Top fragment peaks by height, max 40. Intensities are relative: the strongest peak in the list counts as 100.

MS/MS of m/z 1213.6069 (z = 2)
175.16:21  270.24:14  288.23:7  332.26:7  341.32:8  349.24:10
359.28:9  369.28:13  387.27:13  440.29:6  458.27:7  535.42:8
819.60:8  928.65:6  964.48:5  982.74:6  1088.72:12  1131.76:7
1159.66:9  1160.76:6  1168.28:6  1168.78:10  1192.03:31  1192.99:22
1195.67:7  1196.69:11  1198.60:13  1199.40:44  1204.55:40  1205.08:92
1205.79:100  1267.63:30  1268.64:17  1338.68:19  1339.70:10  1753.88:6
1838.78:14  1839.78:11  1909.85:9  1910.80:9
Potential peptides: {"ISSVLAGGSC(+57.02)RAPSTYGGGLSVSSR": "fairly high"}
Molecular formula: C100H168N32O36S; Calculated monoisotopic mass: 2425.2020 Da; Error: -1.1 ppm; Bonds covered: 9 of 24; Species: Homo sapiens; Measured neutral mass: 2425.199 Da; Residues whose order the peaks leave open: I1-S3, L5-A6, G7-R11, P13-Y16, G17-L20, S21-V22
Annotated peaks: y1 (175.16), y3 (349.24), y5 (535.42), y9 (819.60), y13 (1267.63), y14 (1338.68), y19^2 (928.65), b3 (288.23), b4 (387.27), b11 (1088.72), b12 (1159.66), y3-NH3 (332.26), y10-H2O (964.48), y20-NH3 (1909.85), b3-H2O (270.24), b4-H2O (369.28), a4 (359.28), a12 (1131.76), parent-H2O^2 (1205.08), b12 M+1 (1160.76), y13 M+1 (1268.64), y14 M+1 (1339.70), y20-NH3 M+1 (1910.80)

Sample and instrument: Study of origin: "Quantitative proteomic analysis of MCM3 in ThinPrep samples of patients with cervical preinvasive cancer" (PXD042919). Derived from Homo sapiens. Digestion protease: trypsin. Fragment m/z values are accurate only to about 0.5.